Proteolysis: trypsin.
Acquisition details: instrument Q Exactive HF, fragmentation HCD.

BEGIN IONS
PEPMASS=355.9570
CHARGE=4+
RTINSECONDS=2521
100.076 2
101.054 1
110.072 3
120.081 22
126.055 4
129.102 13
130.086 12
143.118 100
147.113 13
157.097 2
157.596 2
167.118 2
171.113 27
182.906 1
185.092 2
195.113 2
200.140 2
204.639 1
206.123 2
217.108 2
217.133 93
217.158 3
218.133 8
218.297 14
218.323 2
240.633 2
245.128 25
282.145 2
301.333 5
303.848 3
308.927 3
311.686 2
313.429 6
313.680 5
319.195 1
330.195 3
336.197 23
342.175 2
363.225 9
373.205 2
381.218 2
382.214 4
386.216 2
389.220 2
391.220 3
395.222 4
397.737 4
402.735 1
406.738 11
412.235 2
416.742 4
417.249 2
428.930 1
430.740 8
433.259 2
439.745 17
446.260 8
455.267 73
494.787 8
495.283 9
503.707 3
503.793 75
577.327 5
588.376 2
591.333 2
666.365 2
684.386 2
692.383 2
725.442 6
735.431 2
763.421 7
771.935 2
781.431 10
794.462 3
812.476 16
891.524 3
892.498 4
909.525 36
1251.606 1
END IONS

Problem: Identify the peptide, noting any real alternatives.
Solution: {"AVPFPPSHRLTAK": "firm"}

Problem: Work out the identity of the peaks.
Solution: y1 147.11 | y3 319.20 | y5 588.38 | y6 725.44 | y6^2+ 363.23 | y7 812.48 | y7^2+ 406.74 | y8 909.53 | y8^2+ 455.27 | y8^3+ 303.85 | y9^2+ 503.79 | y9^3+ 336.20 | y10^2+ 577.33 | y11^4+ 313.43 | b2 171.11 | y1-H2O 129.10 | y1-NH3 130.09 | y2-H2O 200.14 | y7-H2O 794.46 | y7-H2O^2+ 397.74 | y8-H2O 891.52 | y8-NH3 892.50 | y8-H2O^2+ 446.26 | y9-H2O^2+ 494.79 | y9-NH3^2+ 495.28 | b6-H2O 591.33 | a2 143.12 | internal PS-CO 157.10 | internal PP-CO 167.12 | internal PS 185.09 | internal PP 195.11 | internal PF-CO 217.13 | internal PF 245.13 | internal PPS 282.15 | internal PSHRLT 692.38 | immonium H 110.07 | immonium F 120.08 | y11^4+ 13C 313.68